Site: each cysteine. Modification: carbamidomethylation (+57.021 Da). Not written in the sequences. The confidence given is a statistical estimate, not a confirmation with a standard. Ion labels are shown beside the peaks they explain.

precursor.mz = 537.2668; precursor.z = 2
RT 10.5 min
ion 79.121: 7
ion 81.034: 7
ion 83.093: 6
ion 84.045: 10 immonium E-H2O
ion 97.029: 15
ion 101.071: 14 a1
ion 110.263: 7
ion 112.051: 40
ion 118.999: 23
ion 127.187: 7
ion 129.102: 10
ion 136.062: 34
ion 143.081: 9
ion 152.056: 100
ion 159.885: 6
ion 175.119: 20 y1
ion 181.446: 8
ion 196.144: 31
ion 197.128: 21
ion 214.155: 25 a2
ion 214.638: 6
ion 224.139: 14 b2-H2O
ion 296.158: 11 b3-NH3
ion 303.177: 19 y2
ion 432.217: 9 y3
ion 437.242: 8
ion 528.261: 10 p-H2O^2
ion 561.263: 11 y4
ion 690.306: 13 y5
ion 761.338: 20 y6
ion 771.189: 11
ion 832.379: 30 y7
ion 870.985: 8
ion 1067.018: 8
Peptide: QLAAEEEQR (firm)
Elemental formula: C43H72N14O18
Calculated mass: 1072.5149 Da
Intensity explained: 35%
Bond coverage: 7 of 8
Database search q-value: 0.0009
Observed mass: 1072.519 Da

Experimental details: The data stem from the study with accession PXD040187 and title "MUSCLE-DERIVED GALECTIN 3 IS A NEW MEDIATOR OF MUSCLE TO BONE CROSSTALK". Sampled organism(s): Mus musculus. The proteins were cleaved with trypsin. The peptides were measured on Q Exactive.